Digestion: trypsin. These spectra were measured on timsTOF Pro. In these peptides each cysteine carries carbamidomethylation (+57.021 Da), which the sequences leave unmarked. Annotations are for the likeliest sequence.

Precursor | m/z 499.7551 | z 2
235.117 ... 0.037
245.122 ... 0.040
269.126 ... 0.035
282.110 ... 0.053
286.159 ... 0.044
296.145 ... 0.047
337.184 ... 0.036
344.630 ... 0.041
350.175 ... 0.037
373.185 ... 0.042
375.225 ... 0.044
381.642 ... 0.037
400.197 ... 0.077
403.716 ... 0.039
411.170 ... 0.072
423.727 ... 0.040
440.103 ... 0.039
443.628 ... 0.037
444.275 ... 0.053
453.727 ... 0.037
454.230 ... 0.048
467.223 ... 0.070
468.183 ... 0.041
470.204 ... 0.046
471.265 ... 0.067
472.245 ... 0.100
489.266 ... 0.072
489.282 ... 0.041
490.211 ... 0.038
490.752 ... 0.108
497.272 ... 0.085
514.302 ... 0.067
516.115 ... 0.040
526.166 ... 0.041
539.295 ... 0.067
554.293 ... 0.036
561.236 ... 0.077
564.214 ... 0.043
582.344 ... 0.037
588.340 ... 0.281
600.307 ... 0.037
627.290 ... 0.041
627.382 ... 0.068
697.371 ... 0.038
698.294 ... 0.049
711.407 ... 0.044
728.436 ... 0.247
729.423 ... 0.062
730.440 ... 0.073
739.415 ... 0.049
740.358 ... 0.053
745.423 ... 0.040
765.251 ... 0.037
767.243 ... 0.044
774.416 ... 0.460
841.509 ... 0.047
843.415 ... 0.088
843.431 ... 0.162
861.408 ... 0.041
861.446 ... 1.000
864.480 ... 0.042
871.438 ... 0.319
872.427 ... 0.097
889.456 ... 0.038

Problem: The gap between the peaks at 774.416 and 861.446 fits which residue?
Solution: With a residue mass of 87.032, serine (S) matches the gap of 87.030.

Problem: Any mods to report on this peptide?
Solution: No, none.

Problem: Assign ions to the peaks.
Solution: 489.266 -> y4; 588.340 -> y5 +V; 774.416 -> y6 +W; 861.446 -> y7 +S; 411.170 -> b3 +HSW; 245.122 -> y2-NH3; 471.265 -> y4-H2O; 472.245 -> y4-NH3; 286.159 -> y5-NH3^2; 843.431 -> y7-H2O; 490.752 -> p-H2O^2; 373.185 -> int SWV

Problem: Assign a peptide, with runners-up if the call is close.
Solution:
1) HSWVNLSR - 95%

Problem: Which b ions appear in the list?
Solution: b3.